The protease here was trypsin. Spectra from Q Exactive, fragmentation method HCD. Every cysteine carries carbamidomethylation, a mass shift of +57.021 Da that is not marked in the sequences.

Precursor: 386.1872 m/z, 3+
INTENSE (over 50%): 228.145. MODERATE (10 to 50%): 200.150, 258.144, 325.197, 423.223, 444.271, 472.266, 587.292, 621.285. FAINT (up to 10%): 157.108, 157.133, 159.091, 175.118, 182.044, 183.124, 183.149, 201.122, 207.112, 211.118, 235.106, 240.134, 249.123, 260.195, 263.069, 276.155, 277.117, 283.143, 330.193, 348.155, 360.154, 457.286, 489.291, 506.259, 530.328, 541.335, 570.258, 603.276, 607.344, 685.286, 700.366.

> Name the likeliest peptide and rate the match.
RAPFDM[Oxidation]FEK
Confidence: secure

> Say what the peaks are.
| m/z | ion |
|---|---|
| 200.150 | a2 |
| 211.118 | b2-NH3 |
| 228.145 | b2 |
| 258.144 | y2-H2O |
| 263.069 | int(DM[Oxidation]) |
| 276.155 | y2 |
| 277.117 | y4-NH3²⁺ |
| 325.197 | b3 |
| 360.154 | int(PFD) |
| 423.223 | y3 |
| 444.271 | a4 |
| 472.266 | b4 |
| 506.259 | y4-CH4SO |
| 570.258 | y4 |
| 587.292 | b5 |
| 621.285 | y5-CH4SO |
| 685.286 | y5 |